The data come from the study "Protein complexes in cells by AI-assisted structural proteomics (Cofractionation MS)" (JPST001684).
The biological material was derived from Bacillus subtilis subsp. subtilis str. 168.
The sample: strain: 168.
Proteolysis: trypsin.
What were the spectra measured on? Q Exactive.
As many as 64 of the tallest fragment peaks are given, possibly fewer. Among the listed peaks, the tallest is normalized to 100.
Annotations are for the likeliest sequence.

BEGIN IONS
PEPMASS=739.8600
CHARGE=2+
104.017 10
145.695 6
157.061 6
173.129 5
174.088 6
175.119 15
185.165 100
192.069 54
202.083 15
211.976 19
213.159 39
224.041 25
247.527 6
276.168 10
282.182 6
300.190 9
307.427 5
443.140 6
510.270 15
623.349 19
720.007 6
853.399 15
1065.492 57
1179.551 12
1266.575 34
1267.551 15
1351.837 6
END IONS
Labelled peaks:
175.119,y1
276.168,y2
510.270,y4
623.349,y5
853.399,y7
1065.492,y9
1179.551,y10
1266.575,y11
213.159,b2
300.190,b3
282.182,b3-H2O
185.165,a2
174.088,internal SN-CO
202.083,internal SN
443.140,internal PDDD
Suggested sequence: LVSNPDDDISFTR 99%
Mass error: +0.4 ppm; Intensity explained: 68%; Backbone bonds with an ion: 8 of 12; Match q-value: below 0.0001; From protein: ATP-dependent DNA helicase PcrA (pcrA, O34580); Precursor neutral mass: 1477.705 Da